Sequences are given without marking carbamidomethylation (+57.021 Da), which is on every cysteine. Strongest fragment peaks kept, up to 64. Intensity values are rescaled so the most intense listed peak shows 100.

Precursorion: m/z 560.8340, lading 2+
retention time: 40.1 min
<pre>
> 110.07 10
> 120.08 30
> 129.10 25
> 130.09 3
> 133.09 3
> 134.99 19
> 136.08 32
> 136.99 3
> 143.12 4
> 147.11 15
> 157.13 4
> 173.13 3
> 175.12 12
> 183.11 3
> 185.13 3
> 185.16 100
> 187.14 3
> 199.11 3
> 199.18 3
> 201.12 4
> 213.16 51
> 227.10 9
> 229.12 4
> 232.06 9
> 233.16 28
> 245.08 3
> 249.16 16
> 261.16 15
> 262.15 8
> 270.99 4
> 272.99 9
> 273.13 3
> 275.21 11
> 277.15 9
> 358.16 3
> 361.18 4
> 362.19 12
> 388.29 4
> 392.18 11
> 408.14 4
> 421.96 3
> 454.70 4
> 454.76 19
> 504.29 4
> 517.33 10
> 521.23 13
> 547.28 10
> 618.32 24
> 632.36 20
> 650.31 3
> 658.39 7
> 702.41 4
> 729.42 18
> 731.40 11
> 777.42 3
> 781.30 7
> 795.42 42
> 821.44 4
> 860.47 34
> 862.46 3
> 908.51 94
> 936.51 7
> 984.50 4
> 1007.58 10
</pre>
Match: LVLYDELKK
Conf.: low, 50%
Other possibilities: LVLYDEIKK (low, 50%)
Mass alone cannot separate the I and L versions.
Annotation under the best match: {"y1": 147.11, "y2": 275.21, "y3": 388.29, "y4": 517.33, "y5": 632.36, "y6": 795.42, "y7": 908.51, "y7++": 454.76, "y8": 1007.58, "y8++": 504.29, "b2": 213.16, "y1-H2O": 129.10, "y1-NH3": 130.09, "y6-H2O": 777.42, "a2": 185.16, "int DE": 245.08, "int LY-CO": 249.16, "int LY": 277.15, "int DEL": 358.16, "int LYD": 392.18, "int YDE": 408.14, "int LYDE": 521.23, "Y immonium": 136.08}

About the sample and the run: The sample was taken from Homo sapiens. Precursor fragmentation: HCD.